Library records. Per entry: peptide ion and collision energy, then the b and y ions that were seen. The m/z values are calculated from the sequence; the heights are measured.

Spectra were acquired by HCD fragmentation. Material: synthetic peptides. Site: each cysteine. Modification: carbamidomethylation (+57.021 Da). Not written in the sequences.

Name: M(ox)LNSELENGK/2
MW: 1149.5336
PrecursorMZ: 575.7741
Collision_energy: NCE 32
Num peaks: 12
147.113 25 y1
204.134 15 y2
261.127 43 b2
318.177 28 y3
375.170 15 b3
447.220 26 y4
560.304 28 y5
591.244 4 b5
689.346 16 y6
776.378 46 y7
890.421 100 y8
1003.505 16 y9

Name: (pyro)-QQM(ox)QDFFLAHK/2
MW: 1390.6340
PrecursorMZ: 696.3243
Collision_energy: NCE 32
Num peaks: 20
147.113 32 y1
240.098 73 b2
284.172 97 y2
355.209 86 y3
381.719 1 y6++
387.133 100 b3
468.293 55 y4
503.261 3 y8++
515.192 12 b4
576.779 23 y9++
615.361 50 y5
630.219 65 b5
762.430 49 y6
777.287 18 b6
877.457 49 y7
924.356 5 b7
1005.515 22 y8
1037.440 1 b8
1152.551 3 y9
1245.536 2 b10

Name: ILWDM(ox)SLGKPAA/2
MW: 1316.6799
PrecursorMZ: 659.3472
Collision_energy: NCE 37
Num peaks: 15
161.092 5 y2
227.175 26 b2
258.145 100 y3
386.240 24 y4
395.710 3 y8++
443.261 31 y5
528.282 5 b4
556.345 15 y6
643.377 18 y7
762.349 3 b6
790.413 15 y8
905.440 27 y9
932.455 2 b8
1091.519 12 y10
1204.603 3 y11

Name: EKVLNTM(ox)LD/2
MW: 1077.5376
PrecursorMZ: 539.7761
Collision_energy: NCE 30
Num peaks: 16
134.045 36 y1
247.129 100 y2
258.145 22 b2
343.198 8 b6++
357.213 37 b3
394.164 29 y3
416.715 21 b7++
470.297 34 b4
495.212 23 y4
584.340 12 b5
609.255 16 y5
685.388 21 b6
722.339 4 y6
821.407 5 y7
832.423 57 b7
945.507 6 b8

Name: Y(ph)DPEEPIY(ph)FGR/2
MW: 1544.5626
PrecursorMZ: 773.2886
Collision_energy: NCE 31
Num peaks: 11
175.119 14 y1
359.064 3 b2
379.209 9 y3
416.691 4 y6++
585.159 4 b4
594.260 38 y9++
622.238 12 y4
714.202 9 b5
832.375 100 y6
961.418 15 y7
1187.513 9 y9

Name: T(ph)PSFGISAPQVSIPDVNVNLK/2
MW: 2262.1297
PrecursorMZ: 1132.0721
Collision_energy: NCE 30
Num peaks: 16
147.113 3 y1
260.197 4 y2
374.240 12 y3
473.308 5 y4
587.351 14 y5
686.420 12 y6
711.901 9 y13++
841.349 4 b8
898.499 100 y8
1011.583 11 y9
1098.615 26 y10
1197.684 7 y11
1325.742 3 y12
1422.795 55 y13
1493.832 10 y14
1580.864 14 y15

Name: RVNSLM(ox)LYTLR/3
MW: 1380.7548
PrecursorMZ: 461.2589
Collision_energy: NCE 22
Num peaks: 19
175.119 5 y1
229.130 1 b4++
276.661 14 y4++
285.672 27 b5++
288.203 6 y2
333.203 8 y5++
359.189 74 b6++
370.220 6 b3
389.251 51 y3
406.720 33 y6++
415.731 8 b7++
457.252 84 b4
547.787 2 b9++
552.314 88 y4
570.336 85 b5
665.398 100 y5
717.371 51 b6
812.433 73 y6
830.455 19 b7

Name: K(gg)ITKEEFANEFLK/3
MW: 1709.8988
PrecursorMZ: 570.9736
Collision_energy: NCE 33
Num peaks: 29
147.113 46 y1
204.136 10 y3++
260.197 26 y2
356.229 17 b2
407.265 23 y3
422.232 11 b6++
434.732 6 y7++
457.277 16 b3
495.766 9 b7++
531.285 10 b8++
536.308 19 y4
585.372 5 b4
588.306 7 b9++
627.822 14 y10++
650.351 75 y5
652.828 15 b10++
678.346 58 y11++
714.414 9 b5
721.388 100 y6
726.362 9 b11++
734.888 19 y12++
843.457 30 b6
868.456 67 y7
990.525 10 b7
997.499 28 y8
1061.563 5 b8
1126.542 35 y9
1254.636 5 y10
1304.648 5 b10

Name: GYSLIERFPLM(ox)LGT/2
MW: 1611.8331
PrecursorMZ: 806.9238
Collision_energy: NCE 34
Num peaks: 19
120.066 15 y1
177.087 15 y2
221.092 76 b2
290.171 8 y3
308.124 100 b3
421.208 17 b4
437.206 8 y4
588.824 19 b10++
647.343 13 y6
662.342 9 b11++
794.412 9 y7
819.436 44 b7
950.513 21 y8
966.504 35 b8
1079.555 41 y9
1176.641 48 b10
1192.639 73 y10
1323.677 30 b11
1392.755 10 y12